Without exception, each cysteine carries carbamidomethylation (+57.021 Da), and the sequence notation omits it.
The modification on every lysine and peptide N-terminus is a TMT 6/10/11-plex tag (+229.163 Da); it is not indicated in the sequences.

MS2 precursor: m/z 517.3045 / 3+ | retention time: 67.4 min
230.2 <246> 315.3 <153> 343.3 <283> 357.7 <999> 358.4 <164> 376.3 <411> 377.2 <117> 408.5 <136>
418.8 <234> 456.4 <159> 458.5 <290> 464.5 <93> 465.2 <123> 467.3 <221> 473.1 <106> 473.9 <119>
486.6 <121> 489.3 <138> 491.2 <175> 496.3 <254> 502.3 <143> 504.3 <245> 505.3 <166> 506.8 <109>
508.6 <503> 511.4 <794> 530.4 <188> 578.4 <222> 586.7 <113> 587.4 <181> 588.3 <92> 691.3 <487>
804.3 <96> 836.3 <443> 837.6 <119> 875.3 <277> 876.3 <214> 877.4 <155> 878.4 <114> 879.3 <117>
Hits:
1) SSSPFTPLQK, probability 99%
Formula: C65[13C]8H118N14[15N]2O20; Precursor error: -0.0 ppm; Cleavages seen: 6 of 9; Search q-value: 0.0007
Identified fragments: y1 at 376.3, y2 at 504.3, y4^2+ at 357.7, y5^2+ at 408.5, y7^2+ at 530.4, b3 at 491.2, b6 at 836.3, b6^2+ at 418.8, b7^2+ at 467.3, p-H2O^3+ at 511.4, y1 M+1 at 377.2

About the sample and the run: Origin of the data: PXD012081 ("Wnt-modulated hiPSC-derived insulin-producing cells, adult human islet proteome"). organism=Homo sapiens. Sample details: run type: fraction series; material: hiPSC-derived pancreatic endocrine cells and adult pancreatic islets (mixed in TMT pool); extract: basic pH reversed-phase peptide fraction. Enzyme: trypsin. Measured on Orbitrap Fusion (CID). The fragment scans are low resolution (about ±0.5 m/z).